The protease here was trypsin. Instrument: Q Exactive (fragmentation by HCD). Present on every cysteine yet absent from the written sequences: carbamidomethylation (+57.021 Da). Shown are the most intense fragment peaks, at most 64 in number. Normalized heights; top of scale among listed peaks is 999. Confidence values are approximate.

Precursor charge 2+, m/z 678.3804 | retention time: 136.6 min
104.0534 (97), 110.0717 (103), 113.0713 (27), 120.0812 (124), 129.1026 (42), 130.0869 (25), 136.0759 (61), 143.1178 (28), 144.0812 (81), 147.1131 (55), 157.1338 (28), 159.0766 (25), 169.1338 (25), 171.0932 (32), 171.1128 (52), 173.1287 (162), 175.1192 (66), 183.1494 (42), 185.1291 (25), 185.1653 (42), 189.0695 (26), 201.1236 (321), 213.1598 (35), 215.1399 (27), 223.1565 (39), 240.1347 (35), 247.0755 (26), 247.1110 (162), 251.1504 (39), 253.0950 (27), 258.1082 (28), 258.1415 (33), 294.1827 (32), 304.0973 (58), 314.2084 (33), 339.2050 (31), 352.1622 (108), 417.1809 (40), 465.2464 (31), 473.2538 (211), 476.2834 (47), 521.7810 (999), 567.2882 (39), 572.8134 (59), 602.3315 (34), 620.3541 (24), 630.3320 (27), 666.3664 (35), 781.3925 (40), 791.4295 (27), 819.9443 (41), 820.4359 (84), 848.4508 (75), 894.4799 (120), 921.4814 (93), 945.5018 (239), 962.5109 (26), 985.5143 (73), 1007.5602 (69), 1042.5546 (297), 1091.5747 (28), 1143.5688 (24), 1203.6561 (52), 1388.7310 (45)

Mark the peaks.
y1 +R 175.1192
y4 +SLT 476.2834
y7 +SID 791.4295
y8 +G 848.4508
y9 +P 945.5018
y9++ 473.2538
y10 +P 1042.5546
y10++ 521.7810
b2 +SL 201.1236
b3 +L 314.2084
a2 173.1287
int(LT) 215.1399

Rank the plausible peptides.
SLLPPGSIDSLTR [99%]